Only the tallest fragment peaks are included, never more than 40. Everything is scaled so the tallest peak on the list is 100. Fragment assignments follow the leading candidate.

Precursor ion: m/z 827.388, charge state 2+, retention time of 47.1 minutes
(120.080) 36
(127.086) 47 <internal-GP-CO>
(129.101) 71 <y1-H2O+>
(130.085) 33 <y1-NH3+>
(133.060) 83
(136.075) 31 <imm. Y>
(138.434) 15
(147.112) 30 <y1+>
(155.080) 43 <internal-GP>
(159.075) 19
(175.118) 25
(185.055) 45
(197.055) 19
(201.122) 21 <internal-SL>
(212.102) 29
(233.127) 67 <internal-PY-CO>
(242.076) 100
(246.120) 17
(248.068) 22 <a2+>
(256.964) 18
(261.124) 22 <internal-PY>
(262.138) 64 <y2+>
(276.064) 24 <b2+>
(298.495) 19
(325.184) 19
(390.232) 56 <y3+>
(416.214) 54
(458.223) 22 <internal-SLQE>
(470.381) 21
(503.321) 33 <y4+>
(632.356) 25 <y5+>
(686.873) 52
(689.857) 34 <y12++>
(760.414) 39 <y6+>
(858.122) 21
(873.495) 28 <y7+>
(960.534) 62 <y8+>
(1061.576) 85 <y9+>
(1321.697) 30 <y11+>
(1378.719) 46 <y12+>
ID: DC[+57.0215]GPYTSLQEIKDK
Est. probability: 0.99
Competing matches: none in contention
Modified residues: carbamidomethylation on C2; Matched intensity: 61%; Bond coverage: 11 of 13; Protein: Trigger factor (tig, A0A0K2G6S9); Residues: 266-279; Species: Nitrospira moscoviensis; Measured neutral mass: 1652.761 Da; Order taken from the database: D1-C2, P4-Y5

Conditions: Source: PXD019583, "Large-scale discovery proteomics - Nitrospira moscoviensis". Material from Nitrospira moscoviensis was analysed. Recorded for this sample: run type: fraction series; strain: M-1; genome: NZ_CP011801.1; material: cells; medium: NOB mineral salts medium with nitrite; setting: membrane bioreactor, steady state; extract: soluble protein fraction, high pH reversed-phase fractionated; fraction: high pH fraction 3. Digestion was done with trypsin. Spectrometer: Q Exactive.